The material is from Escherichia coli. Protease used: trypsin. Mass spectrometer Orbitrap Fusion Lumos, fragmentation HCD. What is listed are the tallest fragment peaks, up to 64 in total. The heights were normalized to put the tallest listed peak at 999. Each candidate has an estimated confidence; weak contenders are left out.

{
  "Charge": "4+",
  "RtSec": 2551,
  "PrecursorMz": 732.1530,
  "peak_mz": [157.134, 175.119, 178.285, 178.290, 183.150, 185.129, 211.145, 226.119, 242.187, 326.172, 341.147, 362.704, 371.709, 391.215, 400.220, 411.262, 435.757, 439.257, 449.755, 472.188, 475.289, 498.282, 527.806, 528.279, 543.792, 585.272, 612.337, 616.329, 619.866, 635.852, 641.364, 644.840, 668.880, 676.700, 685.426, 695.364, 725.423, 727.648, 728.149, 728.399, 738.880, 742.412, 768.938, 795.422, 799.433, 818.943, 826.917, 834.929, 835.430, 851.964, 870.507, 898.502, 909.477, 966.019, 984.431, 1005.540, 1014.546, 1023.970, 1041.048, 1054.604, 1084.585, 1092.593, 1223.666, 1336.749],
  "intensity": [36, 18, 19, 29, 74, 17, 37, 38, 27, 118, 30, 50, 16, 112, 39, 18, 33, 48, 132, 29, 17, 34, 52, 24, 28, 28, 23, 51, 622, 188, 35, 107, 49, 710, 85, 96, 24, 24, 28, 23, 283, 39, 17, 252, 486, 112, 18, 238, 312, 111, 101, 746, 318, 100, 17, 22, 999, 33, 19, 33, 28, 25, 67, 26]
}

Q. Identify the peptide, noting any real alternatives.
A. RIEELTGVPIDIISTGPDRTETMILR (confident)

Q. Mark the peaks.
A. 1014.55 y18(2+) | 898.50 b8 | 676.70 y18(3+) | 799.43 b7 | 909.48 y16(2+) | 738.88 y13(2+) | 795.42 y14(2+) | 449.76 b8(2+) | 326.17 int PID | 391.22 b7-H2O(2+) | 851.96 y15(2+) | 644.84 y11(2+) | 870.51 a8 | 966.02 y17(2+) | 695.36 y12(2+) | 183.15 int PI-CO | 1223.67 b11 | 616.33 y10(2+) | 362.70 b6-H2O(2+) | 668.88 b12(2+) | 439.26 int PIDI | 400.22 b7(2+) | 742.41 b6 | 211.15 int PI | 641.36 b5 | 498.28 b9(2+) | 1336.75 b12 | 1092.59 y20(2+) | 528.28 b4 | 725.42 b13(2+) | 727.65 parent-H2O(4+) | 612.34 b11(2+) | 1005.54 y18-H2O(2+) | 175.12 y1 | 768.94 b14(2+) | 371.71 b6(2+)

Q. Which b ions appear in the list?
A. b4, b5, b6, b7, b8, b9, b11, b12, b13 and b14.